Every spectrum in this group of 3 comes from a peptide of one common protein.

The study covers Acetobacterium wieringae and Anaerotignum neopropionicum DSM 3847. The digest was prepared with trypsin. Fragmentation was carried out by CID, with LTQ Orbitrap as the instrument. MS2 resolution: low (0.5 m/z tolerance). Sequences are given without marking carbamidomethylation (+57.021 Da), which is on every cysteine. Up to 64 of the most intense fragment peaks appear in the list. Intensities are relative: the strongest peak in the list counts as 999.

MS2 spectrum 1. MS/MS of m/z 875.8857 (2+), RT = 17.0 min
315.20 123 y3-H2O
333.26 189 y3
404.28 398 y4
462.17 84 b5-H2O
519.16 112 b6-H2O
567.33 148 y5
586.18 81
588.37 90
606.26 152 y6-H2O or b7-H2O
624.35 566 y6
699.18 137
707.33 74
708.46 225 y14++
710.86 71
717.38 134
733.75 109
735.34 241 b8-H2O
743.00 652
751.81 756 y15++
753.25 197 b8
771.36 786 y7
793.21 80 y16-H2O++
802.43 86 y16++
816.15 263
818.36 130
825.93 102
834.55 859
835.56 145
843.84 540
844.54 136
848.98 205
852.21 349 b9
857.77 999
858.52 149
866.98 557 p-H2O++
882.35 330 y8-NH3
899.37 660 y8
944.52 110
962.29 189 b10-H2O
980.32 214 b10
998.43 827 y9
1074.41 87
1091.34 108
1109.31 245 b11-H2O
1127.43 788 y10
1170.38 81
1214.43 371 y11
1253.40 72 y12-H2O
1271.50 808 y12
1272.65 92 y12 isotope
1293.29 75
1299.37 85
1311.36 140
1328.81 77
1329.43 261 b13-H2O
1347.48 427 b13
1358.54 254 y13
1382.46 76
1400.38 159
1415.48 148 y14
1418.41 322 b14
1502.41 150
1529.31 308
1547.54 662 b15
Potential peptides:
- FTSGSGSEVQM(ox)GYAEGK: very strong

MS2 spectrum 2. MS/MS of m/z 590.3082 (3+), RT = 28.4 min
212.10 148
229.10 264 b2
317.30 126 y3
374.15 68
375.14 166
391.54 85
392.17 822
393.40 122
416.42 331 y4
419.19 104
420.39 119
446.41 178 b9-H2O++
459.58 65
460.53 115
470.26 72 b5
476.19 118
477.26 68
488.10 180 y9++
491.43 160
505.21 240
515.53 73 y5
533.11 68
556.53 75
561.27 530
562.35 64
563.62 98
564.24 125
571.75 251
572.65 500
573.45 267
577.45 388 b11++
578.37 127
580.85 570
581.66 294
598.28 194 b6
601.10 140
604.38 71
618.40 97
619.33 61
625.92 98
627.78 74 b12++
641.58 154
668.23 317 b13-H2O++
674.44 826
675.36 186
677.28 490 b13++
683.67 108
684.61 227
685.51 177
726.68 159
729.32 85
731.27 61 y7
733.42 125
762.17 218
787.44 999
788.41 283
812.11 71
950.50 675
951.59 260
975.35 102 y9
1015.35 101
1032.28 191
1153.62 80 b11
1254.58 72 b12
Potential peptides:
- IDAGLQPVDEDTVVAAR: very strong

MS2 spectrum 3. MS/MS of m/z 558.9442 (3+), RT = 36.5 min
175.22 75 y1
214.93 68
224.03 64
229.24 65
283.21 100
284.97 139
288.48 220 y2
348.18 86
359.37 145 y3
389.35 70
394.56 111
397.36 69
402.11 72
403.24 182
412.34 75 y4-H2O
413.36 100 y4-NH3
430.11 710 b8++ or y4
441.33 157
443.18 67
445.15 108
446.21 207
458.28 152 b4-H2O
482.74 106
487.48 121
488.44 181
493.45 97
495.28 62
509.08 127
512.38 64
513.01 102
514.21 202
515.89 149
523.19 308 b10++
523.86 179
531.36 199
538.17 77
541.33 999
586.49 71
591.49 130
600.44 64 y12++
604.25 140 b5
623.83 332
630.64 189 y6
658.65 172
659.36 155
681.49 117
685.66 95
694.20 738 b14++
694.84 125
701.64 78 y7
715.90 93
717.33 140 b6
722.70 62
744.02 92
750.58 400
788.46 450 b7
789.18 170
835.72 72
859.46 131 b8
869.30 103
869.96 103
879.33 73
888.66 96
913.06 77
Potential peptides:
- DNM(ox)VQIAADAAEAAIR: very strong

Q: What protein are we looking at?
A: Propanediol dehydratase large subunit (pduC, A0A1F2PG46, Acetobacterium wieringae).

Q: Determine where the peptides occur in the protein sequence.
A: DNMVQIAADAAEAAIR (149-164), FTSGSGSEVQMGYAEGK (258-274), IDAGLQPVDEDTVVAAR (396-412).

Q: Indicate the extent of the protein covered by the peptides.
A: The peptides include 50 of the 553 residues of the protein (9%).